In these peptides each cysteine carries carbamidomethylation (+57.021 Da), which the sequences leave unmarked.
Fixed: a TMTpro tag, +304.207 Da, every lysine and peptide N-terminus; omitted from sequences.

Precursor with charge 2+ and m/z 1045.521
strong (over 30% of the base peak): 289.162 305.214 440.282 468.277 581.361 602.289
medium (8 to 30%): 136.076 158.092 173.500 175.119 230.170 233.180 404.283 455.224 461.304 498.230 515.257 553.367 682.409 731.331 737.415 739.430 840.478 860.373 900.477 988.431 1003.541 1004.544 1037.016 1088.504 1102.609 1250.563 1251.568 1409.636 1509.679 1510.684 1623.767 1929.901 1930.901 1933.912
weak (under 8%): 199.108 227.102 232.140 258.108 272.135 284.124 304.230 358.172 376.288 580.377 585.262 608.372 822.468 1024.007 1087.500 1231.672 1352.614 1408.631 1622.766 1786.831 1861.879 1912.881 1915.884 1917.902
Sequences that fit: {"YLTGTYVQEESPEGGR": 0.99}
Share of listed intensity explained: 65%
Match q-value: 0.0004
Peak identities: 136.076: immonium Y | 158.092: y1-NH3 | 175.119: y1 | 199.108: internal PE-CO | 227.102: internal PE | 232.140: y2 | 258.108: internal QE | 272.135: y3-NH3 | 284.124: internal PEG | 289.162: y3 | 305.214: cleaved tag | 440.282: a1 | 468.277: b1 | 498.230: y5-NH3 | 515.257: y5 | 553.367: a2 | 581.361: b2 | 585.262: y6-NH3 | 602.289: y6 | 682.409: b3 | 731.331: y7 | 739.430: b4 | 822.468: b5-H2O | 840.478: b5 | 860.373: y8 | 988.431: y9 | 1003.541: b6 | 1004.544: b6 iso1 | 1037.016: p-NH3^2 | 1087.500: y10 | 1102.609: b7 | 1250.563: y11 | 1251.568: y11 iso1 | 1408.631: y13 | 1509.679: y14 | 1622.766: y15

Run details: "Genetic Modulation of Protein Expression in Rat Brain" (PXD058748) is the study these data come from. Sample source (organism): Rattus norvegicus. Whole brain lysed in urea, Lys-C and trypsin digestion, 11-plex or 16-plex TMT labelling, offline basic reversed-phase fractionation, acidic LC-MS/MS on Orbitrap Fusion. Conditions of this sample: material: whole brain. The protease used was trypsin. Instrument: Orbitrap Fusion (fragmentation by HCD).